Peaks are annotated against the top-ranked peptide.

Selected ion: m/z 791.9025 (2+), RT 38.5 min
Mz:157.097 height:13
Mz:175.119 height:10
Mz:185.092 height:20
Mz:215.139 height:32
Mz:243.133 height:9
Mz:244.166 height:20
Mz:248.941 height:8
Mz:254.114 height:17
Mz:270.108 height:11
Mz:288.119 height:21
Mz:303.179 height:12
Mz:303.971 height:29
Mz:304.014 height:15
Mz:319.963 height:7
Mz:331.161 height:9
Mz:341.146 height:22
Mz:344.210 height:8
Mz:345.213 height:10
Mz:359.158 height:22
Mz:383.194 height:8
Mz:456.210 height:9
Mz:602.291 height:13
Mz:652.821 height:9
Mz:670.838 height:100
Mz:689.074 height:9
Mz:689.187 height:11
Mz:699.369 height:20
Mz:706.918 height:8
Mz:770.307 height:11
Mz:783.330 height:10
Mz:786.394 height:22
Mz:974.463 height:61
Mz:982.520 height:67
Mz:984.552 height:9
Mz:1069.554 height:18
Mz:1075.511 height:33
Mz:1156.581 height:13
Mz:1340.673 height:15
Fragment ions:
int PS-CO 157.097
int PS 185.092
a2+ 215.139
b2+ 243.133
y2+ 244.166
int QET-H2O 341.146
y3+ 345.213
int QET 359.158
int PQET 456.210
y13++ 670.838
y6+ 699.369
y7+ 786.394
y9+ 982.520
y10+ 1069.554
y11+ 1156.581
y13+ 1340.673
Match: EIPSSSPVSPQETPK, probability 0.99
Theoretical neutral mass: 1581.7886 Da
Share of listed intensity explained: 55%
Backbone bonds with an ion: 8 of 14
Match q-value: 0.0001
Source protein: Sorbin and SH3 domain containing 1 (SORBS1, A0A3Q1LRD5)
Position in protein: 50-64

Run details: Derived from Bos taurus. Experimental condition: material: hypothalamic arcuate nucleus. The digestion used trypsin. The instrument was Q Exactive HF, and the fragmentation method was HCD.